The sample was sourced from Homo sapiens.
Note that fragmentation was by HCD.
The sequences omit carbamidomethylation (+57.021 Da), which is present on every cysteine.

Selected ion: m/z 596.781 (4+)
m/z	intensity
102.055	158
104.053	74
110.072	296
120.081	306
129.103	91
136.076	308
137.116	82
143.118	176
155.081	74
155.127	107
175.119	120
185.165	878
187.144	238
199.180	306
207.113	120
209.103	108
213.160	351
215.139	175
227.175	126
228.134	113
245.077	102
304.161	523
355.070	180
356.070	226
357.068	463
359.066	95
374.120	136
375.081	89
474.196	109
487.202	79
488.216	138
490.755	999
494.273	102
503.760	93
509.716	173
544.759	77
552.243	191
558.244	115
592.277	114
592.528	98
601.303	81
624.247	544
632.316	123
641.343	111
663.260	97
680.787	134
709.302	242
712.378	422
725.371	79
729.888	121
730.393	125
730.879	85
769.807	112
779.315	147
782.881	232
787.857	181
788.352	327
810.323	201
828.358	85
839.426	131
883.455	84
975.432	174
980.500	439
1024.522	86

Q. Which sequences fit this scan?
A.
- TLAHAFAPGTGLGGDAHFDEDER (confidence 0.99)

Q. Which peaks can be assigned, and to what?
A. imm E at 102.055, imm H at 110.072, imm F at 120.081, y1 at 175.119, a2 at 187.144, b2 at 215.139, int GLG at 228.134, y2 at 304.161, int EDE at 374.120, y7++ at 474.196, b5 at 494.273, b11-H2O++ at 503.760, y8++ at 509.716, y16+++ at 558.244, p-H2O++++ at 592.277, p-NH3++++ at 592.528, y11++ at 624.247, b6 at 641.343, y5 at 663.260, y12++ at 680.787, y13++ at 709.302, b7 at 712.378, y6 at 810.323, y16-NH3++ at 828.358, b11 at 1024.522

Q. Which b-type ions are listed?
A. b2, b5, b6, b7 and b11.

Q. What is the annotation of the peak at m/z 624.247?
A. mz=624.247; ion=y11++; description=the last 11 residues (GGDAHFDEDER), charge 2+